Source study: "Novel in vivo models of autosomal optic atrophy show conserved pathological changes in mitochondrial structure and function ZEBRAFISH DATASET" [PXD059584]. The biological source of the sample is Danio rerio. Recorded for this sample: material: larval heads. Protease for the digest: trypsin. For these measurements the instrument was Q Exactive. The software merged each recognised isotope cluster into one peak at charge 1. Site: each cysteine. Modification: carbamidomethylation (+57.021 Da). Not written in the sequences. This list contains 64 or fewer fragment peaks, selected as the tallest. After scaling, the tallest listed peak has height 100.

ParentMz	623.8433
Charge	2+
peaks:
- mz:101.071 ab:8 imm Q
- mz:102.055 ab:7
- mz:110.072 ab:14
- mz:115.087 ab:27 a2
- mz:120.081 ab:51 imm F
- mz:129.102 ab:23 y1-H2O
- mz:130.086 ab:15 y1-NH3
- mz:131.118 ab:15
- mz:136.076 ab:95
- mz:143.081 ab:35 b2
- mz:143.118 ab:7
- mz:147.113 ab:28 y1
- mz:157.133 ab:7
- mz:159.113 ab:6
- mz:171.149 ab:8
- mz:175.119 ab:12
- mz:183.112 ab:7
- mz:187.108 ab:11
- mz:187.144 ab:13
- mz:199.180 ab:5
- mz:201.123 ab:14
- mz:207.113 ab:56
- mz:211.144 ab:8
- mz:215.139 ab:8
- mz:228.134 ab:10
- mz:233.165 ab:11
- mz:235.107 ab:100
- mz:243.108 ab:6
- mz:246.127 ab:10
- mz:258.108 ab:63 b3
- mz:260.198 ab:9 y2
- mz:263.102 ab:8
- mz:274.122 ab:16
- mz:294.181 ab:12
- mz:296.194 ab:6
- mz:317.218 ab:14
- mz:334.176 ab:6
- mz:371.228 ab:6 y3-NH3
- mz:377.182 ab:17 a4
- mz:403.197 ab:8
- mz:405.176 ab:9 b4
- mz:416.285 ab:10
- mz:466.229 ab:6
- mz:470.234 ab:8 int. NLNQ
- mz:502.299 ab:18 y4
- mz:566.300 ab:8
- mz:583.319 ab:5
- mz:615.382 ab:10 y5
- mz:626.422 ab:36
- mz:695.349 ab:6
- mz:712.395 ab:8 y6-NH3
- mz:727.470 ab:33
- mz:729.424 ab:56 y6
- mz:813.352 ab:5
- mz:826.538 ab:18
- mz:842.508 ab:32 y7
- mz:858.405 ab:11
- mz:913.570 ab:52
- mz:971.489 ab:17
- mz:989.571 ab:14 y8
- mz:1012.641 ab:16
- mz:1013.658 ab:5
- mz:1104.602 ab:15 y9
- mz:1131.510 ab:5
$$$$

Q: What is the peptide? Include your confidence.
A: AADFINLNQLK [near certain]

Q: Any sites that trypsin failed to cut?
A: No, none.

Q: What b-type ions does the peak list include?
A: b2, b3 and b4.

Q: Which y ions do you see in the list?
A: y1, y2, y4, y5, y6, y7, y8 and y9.

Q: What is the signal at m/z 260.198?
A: The ion y2 accounts for m/z 260.198: the last 2 residues (LK), charge 1+.